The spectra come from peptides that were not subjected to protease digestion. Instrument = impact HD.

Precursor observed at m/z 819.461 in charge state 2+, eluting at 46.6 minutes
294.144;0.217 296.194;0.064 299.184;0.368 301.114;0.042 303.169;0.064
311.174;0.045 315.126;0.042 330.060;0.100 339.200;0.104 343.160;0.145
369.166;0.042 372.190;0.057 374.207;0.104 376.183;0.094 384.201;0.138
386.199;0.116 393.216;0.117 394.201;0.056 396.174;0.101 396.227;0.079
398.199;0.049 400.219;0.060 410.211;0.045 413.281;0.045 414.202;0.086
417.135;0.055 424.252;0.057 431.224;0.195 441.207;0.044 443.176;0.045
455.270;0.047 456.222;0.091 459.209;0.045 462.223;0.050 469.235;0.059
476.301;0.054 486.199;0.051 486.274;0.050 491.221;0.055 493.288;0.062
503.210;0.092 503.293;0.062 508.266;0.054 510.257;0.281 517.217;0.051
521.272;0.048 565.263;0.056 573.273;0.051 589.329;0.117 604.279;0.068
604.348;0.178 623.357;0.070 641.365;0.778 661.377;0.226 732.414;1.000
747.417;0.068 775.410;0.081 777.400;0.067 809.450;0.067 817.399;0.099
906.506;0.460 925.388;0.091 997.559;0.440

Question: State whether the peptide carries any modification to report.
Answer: No, none.

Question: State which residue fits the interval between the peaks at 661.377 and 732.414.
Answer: That is a gap of 71.037, so it matches alanine (A) (residue mass 71.037).

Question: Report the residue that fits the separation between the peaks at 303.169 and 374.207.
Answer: Gap 71.038: alanine (A), residue mass 71.037.

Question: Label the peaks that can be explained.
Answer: 303.169: y3 | 374.207: y4 | 431.224: y5 | 641.365: y7 | 809.450: y9 | 906.506: y10 | 299.184: b3 | 493.288: b5 | 661.377: b7 | 732.414: b8 | 997.559: b11 | 604.348: b13++ | 414.202: y5-NH3 | 339.200: int(APLG) | 396.227: int(PLGAG)

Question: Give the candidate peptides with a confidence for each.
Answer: RAAPPPAAPPAPLGAGNL
Confidence: 99%
Next best: nothing close

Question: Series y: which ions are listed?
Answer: y3, y4, y5, y7, y9 and y10.